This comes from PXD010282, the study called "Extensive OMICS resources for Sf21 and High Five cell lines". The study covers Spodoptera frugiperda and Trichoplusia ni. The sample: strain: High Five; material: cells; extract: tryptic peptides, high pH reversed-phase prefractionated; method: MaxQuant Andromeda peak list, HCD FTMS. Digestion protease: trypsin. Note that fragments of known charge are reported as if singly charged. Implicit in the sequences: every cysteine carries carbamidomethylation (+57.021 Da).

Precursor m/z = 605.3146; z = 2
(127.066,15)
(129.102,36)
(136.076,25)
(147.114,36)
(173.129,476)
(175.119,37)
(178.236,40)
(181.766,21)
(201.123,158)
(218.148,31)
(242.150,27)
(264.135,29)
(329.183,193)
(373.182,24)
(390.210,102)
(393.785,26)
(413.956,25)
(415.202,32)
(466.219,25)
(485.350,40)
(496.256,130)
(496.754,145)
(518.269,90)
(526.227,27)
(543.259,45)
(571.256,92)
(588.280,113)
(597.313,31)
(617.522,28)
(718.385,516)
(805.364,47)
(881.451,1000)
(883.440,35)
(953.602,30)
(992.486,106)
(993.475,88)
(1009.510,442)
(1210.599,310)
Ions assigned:
175.119 → y1
390.210 → y3
518.269 → y4
718.385 → y6
881.451 → y7
1009.510 → y8
201.123 → b2
329.183 → b3
373.182 → y3-NH3
588.280 → y5-NH3
992.486 → y8-NH3
496.256 → y8-H2O++
173.129 → a2
242.150 → int(LQ)
136.076 → immonium Y
496.754 → y8-H2O++ isotope
Putative peptide: SLQYLSQTNR
Match confidence: 99%
Mods: none
Calculated mass: 1208.6149 Da
Mass error: -0.3 ppm
Share of listed intensity explained: 77%
Protein: Cytoplasmic aconitate hydratase (LOC113491646, A0A7E5V8A9)
Protein positions: 319-328
Precursor neutral mass: 1208.615 Da